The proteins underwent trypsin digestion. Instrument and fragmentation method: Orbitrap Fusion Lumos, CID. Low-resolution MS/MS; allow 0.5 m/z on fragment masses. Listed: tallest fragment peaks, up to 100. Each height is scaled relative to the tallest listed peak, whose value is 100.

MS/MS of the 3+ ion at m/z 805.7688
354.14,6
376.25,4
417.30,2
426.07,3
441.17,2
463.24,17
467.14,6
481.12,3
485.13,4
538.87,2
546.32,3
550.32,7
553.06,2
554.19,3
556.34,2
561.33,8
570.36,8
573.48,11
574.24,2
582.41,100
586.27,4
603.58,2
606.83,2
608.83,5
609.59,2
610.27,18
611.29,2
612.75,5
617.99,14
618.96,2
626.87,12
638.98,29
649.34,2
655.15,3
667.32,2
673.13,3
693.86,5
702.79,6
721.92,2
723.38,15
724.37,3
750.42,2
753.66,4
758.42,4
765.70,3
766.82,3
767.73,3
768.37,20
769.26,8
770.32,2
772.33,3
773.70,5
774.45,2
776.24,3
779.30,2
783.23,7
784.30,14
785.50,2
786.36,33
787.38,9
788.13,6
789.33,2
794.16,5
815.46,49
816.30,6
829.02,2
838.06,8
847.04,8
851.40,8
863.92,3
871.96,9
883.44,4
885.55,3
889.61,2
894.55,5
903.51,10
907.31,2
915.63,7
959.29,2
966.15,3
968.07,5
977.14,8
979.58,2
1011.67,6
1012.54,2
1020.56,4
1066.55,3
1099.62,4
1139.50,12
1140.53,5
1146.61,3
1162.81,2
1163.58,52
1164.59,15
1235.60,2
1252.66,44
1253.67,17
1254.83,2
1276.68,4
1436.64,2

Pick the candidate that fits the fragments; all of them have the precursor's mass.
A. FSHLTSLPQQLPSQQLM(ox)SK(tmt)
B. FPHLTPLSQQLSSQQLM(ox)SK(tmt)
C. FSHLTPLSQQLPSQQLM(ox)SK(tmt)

Answer: A
Number of matched b and y ions: 34 for A, 15 for B and 30 for C.

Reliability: high
Fragment ions: 376.25 (y1); 463.24 (y2); 610.27 (y3); 723.38 (y4); 851.40 (y5); 979.58 (y6); 1066.55 (y7); 1163.58 (y8); 582.41 (y8²⁺); 1276.68 (y9); 638.98 (y9²⁺); 702.79 (y10²⁺); 815.46 (y12²⁺); 871.96 (y13²⁺); 915.63 (y14²⁺); 966.15 (y15²⁺); 485.13 (b4); 586.27 (b5); 786.36 (b7); 883.44 (b8); 1139.50 (b10); 570.36 (b10²⁺); 1252.66 (b11); 626.87 (b11²⁺); 1436.64 (b13); 847.04 (b15²⁺); 903.51 (b16²⁺); 977.14 (b17²⁺); 1020.56 (b18²⁺); 354.14 (b3-H2O); 467.14 (b4-H2O); 768.37 (b7-H2O); 561.33 (b10-H2O²⁺); 1235.60 (b11-NH3); 617.99 (b11-H2O²⁺); 611.29 (y3+i); 724.37 (y4+i); 769.26 (b7-H2O+i); 787.38 (b7+i); 1140.53 (b10+i); 1164.59 (y8+i); 1253.67 (b11+i)